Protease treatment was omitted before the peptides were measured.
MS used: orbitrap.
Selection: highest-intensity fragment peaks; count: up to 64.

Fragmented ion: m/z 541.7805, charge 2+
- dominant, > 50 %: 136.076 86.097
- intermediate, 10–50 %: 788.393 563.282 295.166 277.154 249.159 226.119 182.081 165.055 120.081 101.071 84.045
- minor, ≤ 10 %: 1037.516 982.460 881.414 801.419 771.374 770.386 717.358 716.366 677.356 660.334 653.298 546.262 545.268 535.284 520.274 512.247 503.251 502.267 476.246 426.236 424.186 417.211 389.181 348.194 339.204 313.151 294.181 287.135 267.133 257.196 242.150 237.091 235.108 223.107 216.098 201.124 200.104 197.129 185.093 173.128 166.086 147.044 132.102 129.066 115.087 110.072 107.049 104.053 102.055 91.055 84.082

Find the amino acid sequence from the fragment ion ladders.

Precursor record: m/z 541.7805 | charge 2+ | neutral mass 1081.546 Da.

The y series is read from the C-terminus and starts from water plus a proton (19.018):
y1 182.081: +163.063 = Y
y2 295.166: +113.085 = L/I
y4 520.274: +225.108 = possibly P + Q
MH+ - last y ion: 562.28 = a gap that this step does not resolve

b ladder (N-terminus first), start = proton (1.007):
b2 277.154: +276.147 = possibly L/I + Y
b3 348.194: +71.040 = A
b4 476.246: +128.052 = Q
b5 563.282: +87.036 = S
b6 660.334: +97.052 = P
b7 788.393: +128.059 = Q
The last b ion falls 276.15 short of MH+ minus water, which corresponds to possibly L/I + Y

The steps fix <276.147>AQSPQLY, where a mass stands for residues that they leave open. Leu and Ile weigh the same, so both are written L.

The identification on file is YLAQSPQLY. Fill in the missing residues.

Gap 276.147 -> YL (276.147)
Whole peptide: calculated 1081.544 Da, measured 1081.546.

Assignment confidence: 0.99
Matched peaks:
182.081	y1
295.166	y2
520.274	y4
277.154	b2
348.194	b3
476.246	b4
563.282	b5
660.334	b6
788.393	b7
502.267	y4-H2O
503.251	y4-NH3
717.358	y6-H2O
545.268	b5-H2O
770.386	b7-H2O
771.374	b7-NH3
249.159	a2
535.284	a5
185.093	int. SP
200.104	int. AQ
216.098	int. QS
226.119	int. PQ
242.150	int. QL
287.135	int. AQS
313.151	int. QSP
339.204	int. PQL
426.236	int. SPQL
84.045	immonium Q-NH3
86.097	immonium L/I
101.071	immonium Q
136.076	immonium Y